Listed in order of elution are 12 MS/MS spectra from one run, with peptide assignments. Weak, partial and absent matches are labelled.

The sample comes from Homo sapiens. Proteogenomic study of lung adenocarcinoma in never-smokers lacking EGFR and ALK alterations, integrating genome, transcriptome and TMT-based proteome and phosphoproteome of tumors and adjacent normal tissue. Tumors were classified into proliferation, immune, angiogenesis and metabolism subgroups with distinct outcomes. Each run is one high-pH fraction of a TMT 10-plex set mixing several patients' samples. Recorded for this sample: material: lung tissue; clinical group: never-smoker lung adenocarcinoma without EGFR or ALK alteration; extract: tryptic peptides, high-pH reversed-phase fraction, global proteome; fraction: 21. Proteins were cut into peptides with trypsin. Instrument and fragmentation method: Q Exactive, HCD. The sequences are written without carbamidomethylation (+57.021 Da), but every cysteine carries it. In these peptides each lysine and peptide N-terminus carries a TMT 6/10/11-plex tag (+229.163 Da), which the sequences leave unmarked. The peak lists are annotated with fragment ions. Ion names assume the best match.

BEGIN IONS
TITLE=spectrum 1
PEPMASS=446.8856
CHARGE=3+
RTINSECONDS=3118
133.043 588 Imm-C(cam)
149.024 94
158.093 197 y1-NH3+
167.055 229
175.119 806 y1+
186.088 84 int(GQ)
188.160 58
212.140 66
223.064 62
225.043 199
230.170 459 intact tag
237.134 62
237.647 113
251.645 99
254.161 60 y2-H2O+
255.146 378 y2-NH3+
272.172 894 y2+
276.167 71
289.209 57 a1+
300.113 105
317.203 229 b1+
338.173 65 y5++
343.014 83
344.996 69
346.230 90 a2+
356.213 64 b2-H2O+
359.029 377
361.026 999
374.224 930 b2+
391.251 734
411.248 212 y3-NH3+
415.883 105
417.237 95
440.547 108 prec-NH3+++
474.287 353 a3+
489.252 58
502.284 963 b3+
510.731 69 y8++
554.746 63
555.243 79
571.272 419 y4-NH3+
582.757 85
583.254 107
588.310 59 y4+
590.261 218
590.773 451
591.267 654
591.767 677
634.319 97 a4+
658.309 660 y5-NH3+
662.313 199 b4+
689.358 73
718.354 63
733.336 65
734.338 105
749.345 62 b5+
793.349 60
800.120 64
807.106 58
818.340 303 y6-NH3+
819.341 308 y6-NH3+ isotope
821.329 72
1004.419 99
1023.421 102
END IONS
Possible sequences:
1. SGQCSCRPR via the M+2 peak, 0.99
Modified residues: only the fixed ones
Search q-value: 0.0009
From protein: Laminin subunit alpha-5 (LAMA5, O15230)
Order not shown by the fragments: C6-R7

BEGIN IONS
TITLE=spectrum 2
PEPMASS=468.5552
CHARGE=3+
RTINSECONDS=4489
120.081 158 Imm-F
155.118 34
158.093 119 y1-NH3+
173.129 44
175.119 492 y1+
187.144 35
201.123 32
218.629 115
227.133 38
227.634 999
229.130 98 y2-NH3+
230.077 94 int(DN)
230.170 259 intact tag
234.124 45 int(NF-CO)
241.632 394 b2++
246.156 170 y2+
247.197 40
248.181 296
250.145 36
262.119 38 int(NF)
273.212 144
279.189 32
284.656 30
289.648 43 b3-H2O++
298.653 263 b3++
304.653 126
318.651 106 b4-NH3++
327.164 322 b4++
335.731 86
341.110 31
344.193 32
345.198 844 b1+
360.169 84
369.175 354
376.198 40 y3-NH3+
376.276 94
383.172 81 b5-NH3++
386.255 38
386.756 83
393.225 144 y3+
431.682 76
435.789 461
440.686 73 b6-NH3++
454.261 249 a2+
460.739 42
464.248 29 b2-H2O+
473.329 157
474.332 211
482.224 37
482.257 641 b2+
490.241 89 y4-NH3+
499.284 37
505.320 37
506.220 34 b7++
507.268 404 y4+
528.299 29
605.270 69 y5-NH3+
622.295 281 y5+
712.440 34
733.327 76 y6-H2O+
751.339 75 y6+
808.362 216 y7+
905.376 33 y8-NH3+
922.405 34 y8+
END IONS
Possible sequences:
1. DHNGEDNFAR, 0.99
Modified residues: only the fixed ones
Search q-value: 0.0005
From protein: Tyrosine-protein phosphatase non-receptor type 12 (PTPN12, Q05209)
Order not shown by the fragments: none

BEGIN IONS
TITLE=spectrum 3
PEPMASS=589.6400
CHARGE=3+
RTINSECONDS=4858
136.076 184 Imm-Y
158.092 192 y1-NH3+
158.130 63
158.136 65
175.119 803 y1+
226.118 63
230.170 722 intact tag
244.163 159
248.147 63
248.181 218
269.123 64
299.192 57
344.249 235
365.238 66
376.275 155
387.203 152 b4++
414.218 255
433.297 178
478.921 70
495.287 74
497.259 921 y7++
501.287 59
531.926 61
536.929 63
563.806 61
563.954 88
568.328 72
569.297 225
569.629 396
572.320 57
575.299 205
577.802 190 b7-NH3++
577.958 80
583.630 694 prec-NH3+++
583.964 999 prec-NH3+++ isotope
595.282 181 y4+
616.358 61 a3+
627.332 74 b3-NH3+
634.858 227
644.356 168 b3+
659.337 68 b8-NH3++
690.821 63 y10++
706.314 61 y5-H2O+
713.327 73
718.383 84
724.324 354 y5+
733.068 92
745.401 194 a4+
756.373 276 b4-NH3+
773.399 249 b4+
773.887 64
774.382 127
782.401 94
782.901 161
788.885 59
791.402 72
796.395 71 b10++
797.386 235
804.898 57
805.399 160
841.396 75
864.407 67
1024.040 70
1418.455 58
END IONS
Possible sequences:
1. REEELREYQER via the M+1 peak, 0.99
Modified residues: only the fixed ones
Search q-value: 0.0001
From protein: Eukaryotic translation initiation factor 3 subunit A (EIF3A, Q14152)
Order not shown by the fragments: L5-R6, Y8-E10

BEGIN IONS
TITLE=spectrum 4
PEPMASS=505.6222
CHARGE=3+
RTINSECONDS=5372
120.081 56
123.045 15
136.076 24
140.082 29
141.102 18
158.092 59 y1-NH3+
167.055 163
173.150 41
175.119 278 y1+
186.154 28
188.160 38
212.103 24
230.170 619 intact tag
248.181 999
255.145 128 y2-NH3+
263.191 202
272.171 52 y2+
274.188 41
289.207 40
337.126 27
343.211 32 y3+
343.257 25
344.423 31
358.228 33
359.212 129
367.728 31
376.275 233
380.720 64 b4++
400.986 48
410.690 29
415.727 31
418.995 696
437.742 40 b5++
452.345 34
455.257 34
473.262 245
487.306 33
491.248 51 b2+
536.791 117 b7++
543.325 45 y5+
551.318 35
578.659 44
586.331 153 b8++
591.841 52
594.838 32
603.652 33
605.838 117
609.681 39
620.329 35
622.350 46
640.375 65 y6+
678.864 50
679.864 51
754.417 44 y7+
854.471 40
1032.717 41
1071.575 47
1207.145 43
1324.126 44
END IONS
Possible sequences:
1. CTLRNPTVAPR via the M+1 peak, 0.99
Modified residues: only the fixed ones
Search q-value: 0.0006
From protein: Calpain-15 (CAPN15, O75808)
Order not shown by the fragments: C1-T2, L3-R4

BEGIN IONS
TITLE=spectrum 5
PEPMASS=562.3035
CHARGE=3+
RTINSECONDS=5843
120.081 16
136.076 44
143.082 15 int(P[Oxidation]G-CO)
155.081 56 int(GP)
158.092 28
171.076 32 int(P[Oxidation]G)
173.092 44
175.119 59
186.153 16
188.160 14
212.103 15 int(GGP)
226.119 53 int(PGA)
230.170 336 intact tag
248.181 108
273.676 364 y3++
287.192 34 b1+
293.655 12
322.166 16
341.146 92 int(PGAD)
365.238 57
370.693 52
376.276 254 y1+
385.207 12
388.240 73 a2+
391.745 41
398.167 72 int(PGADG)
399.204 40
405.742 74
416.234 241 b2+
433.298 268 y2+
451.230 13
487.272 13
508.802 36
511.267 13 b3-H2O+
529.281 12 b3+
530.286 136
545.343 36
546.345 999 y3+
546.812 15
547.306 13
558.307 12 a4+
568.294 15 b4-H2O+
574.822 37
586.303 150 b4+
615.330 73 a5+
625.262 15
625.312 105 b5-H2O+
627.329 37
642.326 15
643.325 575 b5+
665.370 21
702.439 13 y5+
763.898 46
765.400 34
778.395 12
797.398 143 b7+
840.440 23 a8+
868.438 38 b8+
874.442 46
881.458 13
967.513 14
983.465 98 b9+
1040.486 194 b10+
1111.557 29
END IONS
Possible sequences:
1. GEP[Oxidation]GGPGADGVP[Oxidation]GK, 0.75
2. none of these, 0.25

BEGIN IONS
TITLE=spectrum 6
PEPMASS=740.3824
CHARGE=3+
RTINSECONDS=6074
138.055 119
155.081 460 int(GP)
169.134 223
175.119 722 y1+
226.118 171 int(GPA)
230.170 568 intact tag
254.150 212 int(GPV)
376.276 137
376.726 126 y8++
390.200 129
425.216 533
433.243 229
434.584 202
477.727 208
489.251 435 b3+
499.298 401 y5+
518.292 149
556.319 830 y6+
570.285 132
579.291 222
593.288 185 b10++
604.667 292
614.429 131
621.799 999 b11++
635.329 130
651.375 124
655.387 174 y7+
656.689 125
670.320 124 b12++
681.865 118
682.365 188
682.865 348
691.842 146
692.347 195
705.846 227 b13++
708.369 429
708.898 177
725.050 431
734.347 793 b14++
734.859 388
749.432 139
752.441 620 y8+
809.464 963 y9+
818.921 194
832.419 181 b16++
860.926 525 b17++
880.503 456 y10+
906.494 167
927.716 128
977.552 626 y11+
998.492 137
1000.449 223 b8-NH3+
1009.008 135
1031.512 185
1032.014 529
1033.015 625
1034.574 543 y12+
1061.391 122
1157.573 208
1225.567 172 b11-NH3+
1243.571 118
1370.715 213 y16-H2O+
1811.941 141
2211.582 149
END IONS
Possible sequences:
1. SGDRGET[Formyl]GPAGPAGPVGPVGAR, 0.35
2. none of these, 0.65

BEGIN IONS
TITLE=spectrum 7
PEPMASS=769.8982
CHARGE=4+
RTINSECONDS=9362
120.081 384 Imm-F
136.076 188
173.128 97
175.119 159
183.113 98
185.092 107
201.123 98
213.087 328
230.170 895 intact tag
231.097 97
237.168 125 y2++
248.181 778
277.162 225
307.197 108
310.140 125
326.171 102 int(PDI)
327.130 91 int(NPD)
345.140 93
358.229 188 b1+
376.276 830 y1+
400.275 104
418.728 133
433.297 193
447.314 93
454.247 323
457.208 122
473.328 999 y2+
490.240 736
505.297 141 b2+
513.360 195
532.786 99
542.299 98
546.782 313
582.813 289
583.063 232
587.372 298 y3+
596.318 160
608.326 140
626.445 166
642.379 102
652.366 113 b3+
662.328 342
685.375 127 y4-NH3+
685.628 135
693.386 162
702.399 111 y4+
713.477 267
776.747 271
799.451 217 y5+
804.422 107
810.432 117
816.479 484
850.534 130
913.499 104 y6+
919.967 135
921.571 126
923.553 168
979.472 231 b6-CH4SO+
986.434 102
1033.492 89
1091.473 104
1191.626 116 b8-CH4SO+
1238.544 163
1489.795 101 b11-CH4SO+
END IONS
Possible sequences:
1. QFFM[Oxidation]EDIVLANHPDIFNPDNPK via the M+1 peak, 0.85
2. none of these, 0.15
Modified residues: oxidation on M4
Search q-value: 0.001
From protein: Double-strand break repair protein MRE11 (MRE11, P49959)
Order not shown by the fragments: M4-F16

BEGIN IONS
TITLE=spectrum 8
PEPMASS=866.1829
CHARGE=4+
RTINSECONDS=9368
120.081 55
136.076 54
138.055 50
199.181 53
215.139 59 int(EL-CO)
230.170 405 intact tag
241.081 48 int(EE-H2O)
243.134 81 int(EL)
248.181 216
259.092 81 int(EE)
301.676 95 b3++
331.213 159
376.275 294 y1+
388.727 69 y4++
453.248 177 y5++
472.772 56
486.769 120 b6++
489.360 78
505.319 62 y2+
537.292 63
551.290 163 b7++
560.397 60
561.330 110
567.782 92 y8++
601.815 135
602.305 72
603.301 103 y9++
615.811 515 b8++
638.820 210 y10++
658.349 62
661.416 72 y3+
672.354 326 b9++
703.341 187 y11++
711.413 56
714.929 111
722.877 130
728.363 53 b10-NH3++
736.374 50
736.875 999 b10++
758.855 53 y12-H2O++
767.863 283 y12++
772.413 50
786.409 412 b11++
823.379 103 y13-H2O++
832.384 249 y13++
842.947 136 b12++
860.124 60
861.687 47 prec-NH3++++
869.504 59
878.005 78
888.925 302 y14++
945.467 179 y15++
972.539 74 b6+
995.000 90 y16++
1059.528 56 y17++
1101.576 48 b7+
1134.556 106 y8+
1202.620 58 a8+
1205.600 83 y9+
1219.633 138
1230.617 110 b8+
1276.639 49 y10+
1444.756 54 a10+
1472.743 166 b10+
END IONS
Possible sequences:
1. TRDIQEEELEVLLEEEAAGGDEDREK via the M+1 peak, 0.90
Modified residues: only the fixed ones
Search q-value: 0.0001
From protein: Unconventional myosin-IXb (MYO9B, Q13459)
Order not shown by the fragments: T1-D3, I4-E6, G19-D21

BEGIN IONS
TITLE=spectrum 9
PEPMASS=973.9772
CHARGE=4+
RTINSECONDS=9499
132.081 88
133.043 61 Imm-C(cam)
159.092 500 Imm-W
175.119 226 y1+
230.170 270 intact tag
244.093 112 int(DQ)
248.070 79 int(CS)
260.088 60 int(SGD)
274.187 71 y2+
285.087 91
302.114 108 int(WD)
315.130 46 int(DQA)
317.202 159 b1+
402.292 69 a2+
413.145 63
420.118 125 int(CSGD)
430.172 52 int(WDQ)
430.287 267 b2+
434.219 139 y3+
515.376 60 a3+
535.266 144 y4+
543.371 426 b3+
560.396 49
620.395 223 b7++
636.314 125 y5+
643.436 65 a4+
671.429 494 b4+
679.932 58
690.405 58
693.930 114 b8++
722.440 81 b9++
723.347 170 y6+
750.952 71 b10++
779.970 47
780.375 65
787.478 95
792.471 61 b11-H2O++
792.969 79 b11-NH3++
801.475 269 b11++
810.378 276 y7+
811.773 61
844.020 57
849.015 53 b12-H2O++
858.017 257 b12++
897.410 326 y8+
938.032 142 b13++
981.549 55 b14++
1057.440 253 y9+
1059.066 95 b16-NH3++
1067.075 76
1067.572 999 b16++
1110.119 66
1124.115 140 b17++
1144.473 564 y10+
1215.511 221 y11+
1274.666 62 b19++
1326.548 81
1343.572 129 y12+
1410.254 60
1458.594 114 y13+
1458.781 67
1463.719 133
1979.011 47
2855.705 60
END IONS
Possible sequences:
1. SLLQPNKFGGTICSGDIWDQASCSSSTTCVR via the M+2 peak, 0.99
Modified residues: only the fixed ones
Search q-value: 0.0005
From protein: Complement component C8 alpha chain (C8A, P07357)
Order not shown by the fragments: P5-K7, G15-D16

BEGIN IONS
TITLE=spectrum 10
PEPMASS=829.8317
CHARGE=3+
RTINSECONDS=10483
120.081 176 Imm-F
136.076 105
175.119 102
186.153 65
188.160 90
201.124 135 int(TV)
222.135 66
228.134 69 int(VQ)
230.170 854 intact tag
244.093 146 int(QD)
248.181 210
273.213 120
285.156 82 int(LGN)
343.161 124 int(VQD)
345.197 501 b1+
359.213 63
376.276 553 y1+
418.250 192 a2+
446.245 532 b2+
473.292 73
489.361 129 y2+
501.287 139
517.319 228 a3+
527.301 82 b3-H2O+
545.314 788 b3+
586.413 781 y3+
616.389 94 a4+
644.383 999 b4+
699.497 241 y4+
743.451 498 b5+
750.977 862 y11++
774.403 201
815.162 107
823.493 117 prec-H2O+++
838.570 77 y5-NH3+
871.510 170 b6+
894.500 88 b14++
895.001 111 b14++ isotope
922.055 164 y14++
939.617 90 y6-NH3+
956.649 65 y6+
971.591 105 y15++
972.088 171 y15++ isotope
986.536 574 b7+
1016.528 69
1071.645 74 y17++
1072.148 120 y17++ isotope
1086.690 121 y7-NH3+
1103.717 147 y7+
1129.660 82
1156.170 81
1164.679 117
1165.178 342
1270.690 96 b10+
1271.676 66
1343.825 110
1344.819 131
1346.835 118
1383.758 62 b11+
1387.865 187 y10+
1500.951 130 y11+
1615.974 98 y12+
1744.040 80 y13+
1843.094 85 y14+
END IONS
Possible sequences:
1. DTVVVQDLGNIFTRLPLK via the M+1 peak, 0.99
Modified residues: only the fixed ones
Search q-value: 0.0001
From protein: Lysosomal protective protein (CTSA, P10619)
Order not shown by the fragments: G9-N10, T13-R14

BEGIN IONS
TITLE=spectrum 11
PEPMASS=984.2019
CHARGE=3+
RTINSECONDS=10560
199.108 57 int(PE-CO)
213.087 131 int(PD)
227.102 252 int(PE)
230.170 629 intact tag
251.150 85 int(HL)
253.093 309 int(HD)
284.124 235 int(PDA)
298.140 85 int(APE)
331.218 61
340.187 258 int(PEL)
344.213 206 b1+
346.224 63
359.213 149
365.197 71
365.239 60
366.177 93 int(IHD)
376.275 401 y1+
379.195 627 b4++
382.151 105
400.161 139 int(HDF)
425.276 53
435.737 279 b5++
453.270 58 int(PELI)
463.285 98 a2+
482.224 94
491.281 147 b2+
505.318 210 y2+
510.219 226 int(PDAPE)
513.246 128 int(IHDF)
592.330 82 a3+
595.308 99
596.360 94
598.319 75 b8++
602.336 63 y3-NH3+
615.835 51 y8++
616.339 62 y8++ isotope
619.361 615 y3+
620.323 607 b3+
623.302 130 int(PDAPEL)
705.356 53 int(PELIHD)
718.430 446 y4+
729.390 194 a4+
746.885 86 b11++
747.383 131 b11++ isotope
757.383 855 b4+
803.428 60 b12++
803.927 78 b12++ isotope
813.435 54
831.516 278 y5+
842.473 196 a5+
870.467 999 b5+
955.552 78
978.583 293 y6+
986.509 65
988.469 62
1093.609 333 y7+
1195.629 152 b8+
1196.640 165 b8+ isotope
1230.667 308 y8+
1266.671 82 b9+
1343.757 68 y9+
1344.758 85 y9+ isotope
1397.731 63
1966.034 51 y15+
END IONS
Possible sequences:
1. NFEHLIPDAPELIHDFLVNEK via the M+2 peak, 0.99
Modified residues: only the fixed ones
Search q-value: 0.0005
From protein: Coatomer subunit beta (COPB1, P53618)
Order not shown by the fragments: P7-D8, P10-E11

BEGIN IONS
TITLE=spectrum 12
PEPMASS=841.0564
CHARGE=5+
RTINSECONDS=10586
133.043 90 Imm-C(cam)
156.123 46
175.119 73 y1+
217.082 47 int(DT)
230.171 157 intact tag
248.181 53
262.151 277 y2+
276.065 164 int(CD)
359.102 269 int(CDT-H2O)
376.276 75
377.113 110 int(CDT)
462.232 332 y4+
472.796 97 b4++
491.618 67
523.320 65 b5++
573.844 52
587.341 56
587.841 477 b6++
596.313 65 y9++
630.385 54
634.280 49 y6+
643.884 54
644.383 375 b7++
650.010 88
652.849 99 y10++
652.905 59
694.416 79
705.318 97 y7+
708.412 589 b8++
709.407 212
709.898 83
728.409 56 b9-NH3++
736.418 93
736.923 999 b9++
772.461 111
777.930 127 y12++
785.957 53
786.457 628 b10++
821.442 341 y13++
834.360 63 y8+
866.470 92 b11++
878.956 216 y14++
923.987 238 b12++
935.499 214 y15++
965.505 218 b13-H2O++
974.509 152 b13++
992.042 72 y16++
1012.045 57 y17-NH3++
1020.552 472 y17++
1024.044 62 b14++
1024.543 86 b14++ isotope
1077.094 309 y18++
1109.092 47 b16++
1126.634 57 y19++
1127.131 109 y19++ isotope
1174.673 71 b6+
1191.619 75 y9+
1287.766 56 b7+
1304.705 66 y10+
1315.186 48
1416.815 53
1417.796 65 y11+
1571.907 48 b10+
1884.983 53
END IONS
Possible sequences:
1. EKVETELQGVCDTVLGLLDSHLIKEAGDAESR via the M+2 peak, 0.99
Modified residues: only the fixed ones
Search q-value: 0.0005
From protein: 14-3-3 protein sigma (SFN, P31947)
Order not shown by the fragments: E1-E4, G27-D28, A29-E30